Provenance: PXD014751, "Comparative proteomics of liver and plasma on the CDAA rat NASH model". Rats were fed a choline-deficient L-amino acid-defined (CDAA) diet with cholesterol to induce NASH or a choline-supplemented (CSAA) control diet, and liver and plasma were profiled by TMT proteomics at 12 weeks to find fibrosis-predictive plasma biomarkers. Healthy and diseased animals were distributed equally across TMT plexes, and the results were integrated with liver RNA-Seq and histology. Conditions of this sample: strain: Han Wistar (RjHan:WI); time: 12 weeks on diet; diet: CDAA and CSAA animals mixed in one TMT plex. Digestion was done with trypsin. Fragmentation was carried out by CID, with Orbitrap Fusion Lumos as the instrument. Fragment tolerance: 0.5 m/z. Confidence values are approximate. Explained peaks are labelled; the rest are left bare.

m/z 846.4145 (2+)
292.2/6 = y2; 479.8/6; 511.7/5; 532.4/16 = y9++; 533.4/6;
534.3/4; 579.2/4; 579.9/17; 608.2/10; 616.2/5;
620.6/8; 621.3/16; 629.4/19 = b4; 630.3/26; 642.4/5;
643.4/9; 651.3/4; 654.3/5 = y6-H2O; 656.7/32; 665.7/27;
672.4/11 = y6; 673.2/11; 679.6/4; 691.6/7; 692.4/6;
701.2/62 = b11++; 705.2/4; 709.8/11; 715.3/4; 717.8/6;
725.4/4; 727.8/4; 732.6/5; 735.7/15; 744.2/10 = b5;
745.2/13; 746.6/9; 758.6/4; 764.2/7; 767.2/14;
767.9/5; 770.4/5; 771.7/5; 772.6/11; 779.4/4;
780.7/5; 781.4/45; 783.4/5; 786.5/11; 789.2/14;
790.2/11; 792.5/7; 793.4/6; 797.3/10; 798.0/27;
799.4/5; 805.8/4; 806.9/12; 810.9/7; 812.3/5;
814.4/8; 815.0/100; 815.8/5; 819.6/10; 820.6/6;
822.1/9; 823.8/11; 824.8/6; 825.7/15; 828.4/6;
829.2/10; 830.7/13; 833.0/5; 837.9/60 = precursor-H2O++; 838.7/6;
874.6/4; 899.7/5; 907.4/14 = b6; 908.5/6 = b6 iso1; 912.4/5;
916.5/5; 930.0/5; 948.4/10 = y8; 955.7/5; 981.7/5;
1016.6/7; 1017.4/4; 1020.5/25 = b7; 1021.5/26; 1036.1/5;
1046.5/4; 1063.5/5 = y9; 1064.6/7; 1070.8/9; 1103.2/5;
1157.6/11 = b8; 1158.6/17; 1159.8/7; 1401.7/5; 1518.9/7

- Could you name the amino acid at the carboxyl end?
  Residue: leucine or isoleucine (L/I).

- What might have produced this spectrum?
  (+229.16)-NVADDYIHTAAC(+57.02)L
Reliability: confident

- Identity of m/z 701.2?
  m/z 701.2 is identified as b11++, representing the first 11 residues (NVADDYIHTAA), charge 2+.

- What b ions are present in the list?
  b4, b5, b6, b7, b8 and b11.

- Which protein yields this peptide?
  Sorting nexin-5 (Snx5, B1H267), residues 239 to 251; number of other genes with the same peptide: 1.